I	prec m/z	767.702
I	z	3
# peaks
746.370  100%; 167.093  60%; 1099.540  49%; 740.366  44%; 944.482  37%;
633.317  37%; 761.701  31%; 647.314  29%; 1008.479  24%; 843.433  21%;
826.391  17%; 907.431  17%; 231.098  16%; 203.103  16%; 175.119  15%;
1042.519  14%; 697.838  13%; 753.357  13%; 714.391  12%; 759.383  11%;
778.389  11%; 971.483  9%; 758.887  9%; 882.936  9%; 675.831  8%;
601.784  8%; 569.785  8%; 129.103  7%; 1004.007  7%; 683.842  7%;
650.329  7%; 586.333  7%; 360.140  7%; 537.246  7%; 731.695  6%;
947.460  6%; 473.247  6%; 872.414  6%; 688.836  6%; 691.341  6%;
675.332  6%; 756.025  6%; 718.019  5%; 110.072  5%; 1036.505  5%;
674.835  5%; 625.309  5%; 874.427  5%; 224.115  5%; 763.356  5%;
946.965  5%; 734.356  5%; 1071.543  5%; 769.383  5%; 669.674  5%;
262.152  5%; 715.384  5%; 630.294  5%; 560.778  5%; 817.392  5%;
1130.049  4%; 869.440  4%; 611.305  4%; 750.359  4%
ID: TEELNREVAGH[+57.0215]TEQLQM[+15.9949]SR, 0.90
Calculated monoisotopic mass: 2300.0815 Da
Bond coverage: 14 of 18
From protein: Keratin, type I cytoskeletal 19 (KRT19, P08727)
Species: Homo sapiens
Fragment matches:
H immonium: 110.07
y1: 175.12
a2: 203.10
b2: 231.10
y2: 262.15
b3: 360.14
y4-CH4SO: 473.25
y4: 537.25
y9-CH4SO^2+: 569.79
y5-CH4SO: 586.33
y9^2+: 601.78
y10^2+: 630.29
b11^2+: 647.31
y5: 650.33
b12-H2O^2+: 688.84
b12^2+: 697.84
y6-CH4SO: 714.39
prec-CH4SO^3+: 746.37
b13-H2O^2+: 753.36
prec-H2O^3+: 761.70
y6: 778.39
b14^2+: 826.39
y7-CH4SO: 843.43
b7: 872.41
b15^2+: 882.94
y7: 907.43
y8-CH4SO: 944.48
b16^2+: 946.97
b16^2+ isotope: 947.46
b8: 971.48
y8: 1008.48
b9: 1042.52
a10: 1071.54
b10: 1099.54

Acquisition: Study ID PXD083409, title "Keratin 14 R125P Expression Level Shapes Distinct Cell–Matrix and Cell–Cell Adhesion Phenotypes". Material from Homo sapiens was analysed. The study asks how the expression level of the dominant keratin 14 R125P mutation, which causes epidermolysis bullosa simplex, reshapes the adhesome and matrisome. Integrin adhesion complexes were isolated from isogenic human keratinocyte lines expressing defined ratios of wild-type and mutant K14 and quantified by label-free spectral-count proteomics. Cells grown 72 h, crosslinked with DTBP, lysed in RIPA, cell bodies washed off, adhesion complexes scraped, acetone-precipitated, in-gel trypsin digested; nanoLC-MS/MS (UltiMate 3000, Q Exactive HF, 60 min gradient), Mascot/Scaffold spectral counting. The sample: material: integrin adhesion complexes from keratinocytes; time: 72 h culture; extract: DTBP-crosslinked integrin adhesion complex isolation, in-gel trypsin digestion. The proteins had been digested by trypsin. The instrument in this experiment was Q Exactive HF.